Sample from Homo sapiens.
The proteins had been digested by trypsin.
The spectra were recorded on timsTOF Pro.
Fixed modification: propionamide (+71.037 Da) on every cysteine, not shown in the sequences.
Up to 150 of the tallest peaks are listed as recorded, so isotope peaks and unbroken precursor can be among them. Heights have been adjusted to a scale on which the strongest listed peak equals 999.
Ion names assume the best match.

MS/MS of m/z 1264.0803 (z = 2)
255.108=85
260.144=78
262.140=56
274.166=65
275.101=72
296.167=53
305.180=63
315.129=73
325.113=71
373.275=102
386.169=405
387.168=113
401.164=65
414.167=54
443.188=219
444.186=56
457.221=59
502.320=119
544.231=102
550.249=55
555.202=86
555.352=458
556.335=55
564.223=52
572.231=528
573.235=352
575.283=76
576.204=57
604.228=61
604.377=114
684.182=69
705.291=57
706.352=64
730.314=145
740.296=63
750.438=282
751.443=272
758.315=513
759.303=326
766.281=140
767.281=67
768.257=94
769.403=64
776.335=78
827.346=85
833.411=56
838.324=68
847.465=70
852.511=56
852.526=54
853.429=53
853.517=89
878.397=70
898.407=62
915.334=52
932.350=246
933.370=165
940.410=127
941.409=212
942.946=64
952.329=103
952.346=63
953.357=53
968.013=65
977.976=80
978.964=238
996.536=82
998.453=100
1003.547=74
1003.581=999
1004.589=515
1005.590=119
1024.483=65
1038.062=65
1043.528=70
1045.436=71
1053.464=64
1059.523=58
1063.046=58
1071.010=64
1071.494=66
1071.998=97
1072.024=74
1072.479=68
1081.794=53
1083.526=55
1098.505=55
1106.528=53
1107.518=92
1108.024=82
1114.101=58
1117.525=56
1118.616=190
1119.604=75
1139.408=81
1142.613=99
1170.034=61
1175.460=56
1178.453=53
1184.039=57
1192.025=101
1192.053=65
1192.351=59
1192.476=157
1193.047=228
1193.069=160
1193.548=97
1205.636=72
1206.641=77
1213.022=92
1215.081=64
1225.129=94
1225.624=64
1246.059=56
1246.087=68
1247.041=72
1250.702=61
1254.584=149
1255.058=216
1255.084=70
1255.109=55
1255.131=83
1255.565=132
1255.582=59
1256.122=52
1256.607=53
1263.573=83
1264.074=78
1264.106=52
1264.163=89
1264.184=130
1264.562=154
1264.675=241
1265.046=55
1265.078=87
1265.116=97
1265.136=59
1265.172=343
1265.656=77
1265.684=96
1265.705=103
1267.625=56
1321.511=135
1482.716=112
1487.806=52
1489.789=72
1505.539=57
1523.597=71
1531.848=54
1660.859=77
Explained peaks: 373.275 y3; 502.320 y4; 750.438 y6; 1003.581 y9; 1118.616 y10; 1205.636 y11; 977.976 y16²⁺; 1071.010 y18²⁺; 1106.528 y19²⁺; 1192.053 y21²⁺; 387.168 b4; 759.303 b7; 933.370 b8; 915.334 b8-H2O; 1175.460 b10-H2O; 1255.058 precursor-H2O²⁺; 1264.074 precursor²⁺; 444.186 internal-AGEW; 751.443 y6 M+1; 1004.589 y9 M+1; 1005.590 y9 M+2; 1206.641 y11 M+1
Candidate: (+43.01)-TGNAGEWCLM(+15.99)ESDPGVFTELIK (likely)